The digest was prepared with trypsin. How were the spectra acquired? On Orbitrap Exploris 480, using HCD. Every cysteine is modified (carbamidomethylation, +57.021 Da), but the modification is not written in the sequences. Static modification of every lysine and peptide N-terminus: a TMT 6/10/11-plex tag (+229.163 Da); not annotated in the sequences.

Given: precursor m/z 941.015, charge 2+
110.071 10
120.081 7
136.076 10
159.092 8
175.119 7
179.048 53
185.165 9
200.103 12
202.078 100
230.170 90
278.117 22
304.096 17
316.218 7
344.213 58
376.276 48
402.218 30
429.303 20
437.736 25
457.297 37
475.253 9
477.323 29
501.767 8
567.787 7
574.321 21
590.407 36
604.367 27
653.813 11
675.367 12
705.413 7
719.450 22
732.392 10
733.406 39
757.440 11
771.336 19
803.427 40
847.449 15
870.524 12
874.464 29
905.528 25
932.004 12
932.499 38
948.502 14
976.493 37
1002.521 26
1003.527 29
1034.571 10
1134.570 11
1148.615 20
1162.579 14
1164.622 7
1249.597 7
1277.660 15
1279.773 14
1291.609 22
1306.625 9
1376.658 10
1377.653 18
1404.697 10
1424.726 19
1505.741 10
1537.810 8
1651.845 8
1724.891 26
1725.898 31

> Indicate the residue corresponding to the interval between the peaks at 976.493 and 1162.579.
A residue mass of 186.079, that of tryptophan (W), matches the observed gap of 186.086.

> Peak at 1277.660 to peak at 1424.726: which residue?
The spacing comes out at 147.066. That corresponds to phenylalanine (F), residue mass 147.068.

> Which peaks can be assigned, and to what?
{"230.170": "cleaved tag", "344.213": "b1", "376.276": "y1", "733.406": "b4", "932.499": "precursor-NH3 2+", "457.297": "b2", "976.493": "b6", "590.407": "y3", "477.323": "y2", "604.367": "b3", "905.528": "y5", "1291.609": "b8", "719.450": "y4", "429.303": "a2", "1148.615": "y7", "1424.726": "y9", "847.449": "b5", "1277.660": "y8", "1162.579": "b7", "948.502": "a6", "932.004": "precursor-H2O 2+", "1505.741": "b10", "1404.697": "b9", "1034.571": "y6", "1537.810": "y10", "159.092": "imm. W", "120.081": "imm. F", "705.413": "a4", "316.218": "a1"}

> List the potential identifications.
NLFENEWELTK (prob. 99%)

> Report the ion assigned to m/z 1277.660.
Assignment for m/z 1277.660: y8, i.e. the last 8 residues (ENEWELTK), charge 1+.